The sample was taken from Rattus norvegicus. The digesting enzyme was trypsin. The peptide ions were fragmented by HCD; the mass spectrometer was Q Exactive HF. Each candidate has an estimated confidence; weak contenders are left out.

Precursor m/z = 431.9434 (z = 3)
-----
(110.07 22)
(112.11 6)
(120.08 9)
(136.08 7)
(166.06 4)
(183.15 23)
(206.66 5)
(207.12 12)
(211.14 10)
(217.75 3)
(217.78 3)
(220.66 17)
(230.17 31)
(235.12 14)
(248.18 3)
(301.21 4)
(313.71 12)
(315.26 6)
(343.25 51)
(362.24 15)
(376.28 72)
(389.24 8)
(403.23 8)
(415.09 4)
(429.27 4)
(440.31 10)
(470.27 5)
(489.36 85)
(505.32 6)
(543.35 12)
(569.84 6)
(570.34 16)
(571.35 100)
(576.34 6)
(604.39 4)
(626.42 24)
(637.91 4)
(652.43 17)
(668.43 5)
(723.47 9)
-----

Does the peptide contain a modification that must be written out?
Yes, as follows: a TMT 6/10/11-plex tag on the N-terminus and a TMT 6/10/11-plex tag on K7.

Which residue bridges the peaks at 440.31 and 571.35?
The distance between the peaks is 131.04, which fits the residue mass of methionine (M), 131.04.

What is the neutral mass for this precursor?
Neutral mass = 3 × (m/z − 1.00728) = 1292.808 Da.

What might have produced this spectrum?
(+229.16)-LPMPHLK(+229.16) (90%); else (+229.16)-LPMPHIK(+229.16) (5%)
Mass alone cannot separate the I and L versions.

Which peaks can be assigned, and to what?
376.28 y1+, 489.36 y2+, 626.42 y3+, 313.71 y3++, 723.47 y4+, 362.24 y4++, 343.25 b1+, 440.31 b2+, 571.35 b3+, 403.23 b5++, 315.26 a1+, 543.35 a3+, 207.12 int. PH-CO, 235.12 int. PH, 110.07 H immonium, 230.17 tag ion